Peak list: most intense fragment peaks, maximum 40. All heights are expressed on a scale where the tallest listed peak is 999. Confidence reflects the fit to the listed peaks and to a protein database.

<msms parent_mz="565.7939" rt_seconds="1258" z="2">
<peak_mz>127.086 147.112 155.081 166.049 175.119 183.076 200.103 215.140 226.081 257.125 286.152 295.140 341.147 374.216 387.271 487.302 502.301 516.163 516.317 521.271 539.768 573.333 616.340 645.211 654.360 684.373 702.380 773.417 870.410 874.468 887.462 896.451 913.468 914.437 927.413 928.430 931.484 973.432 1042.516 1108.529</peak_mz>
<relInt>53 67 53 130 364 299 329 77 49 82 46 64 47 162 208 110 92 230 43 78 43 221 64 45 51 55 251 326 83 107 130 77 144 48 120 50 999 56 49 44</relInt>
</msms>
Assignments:
175.119  y1 +R
387.271  y3 +VI
502.301  y4 +D
573.333  y5 +A
702.380  y6 +E
773.417  y7 +A
874.468  y8 +T
931.484  y9 +G
200.103  b2 +AQ
257.125  b3 +G
684.373  y6-H2O
913.468  y9-H2O
1042.516  y10-NH3
521.271  y10-H2O++
183.076  b2-NH3
341.147  b4-NH3
Rank 1: AQGTAEADVIR (0.99)
Modified residues: none
Chemical formula: C46H79N15O18
Calculated mass: 1129.5728 Da
Precursor error: +0.4 ppm
Explained intensity: 66%
Bonds covered: 8 of 10
Measured neutral mass: 1129.573 Da
Order not shown by the fragments: A1-Q2, V9-I10

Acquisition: The digesting enzyme was trypsin. The instrument was Q Exactive HF, and the fragmentation method was HCD.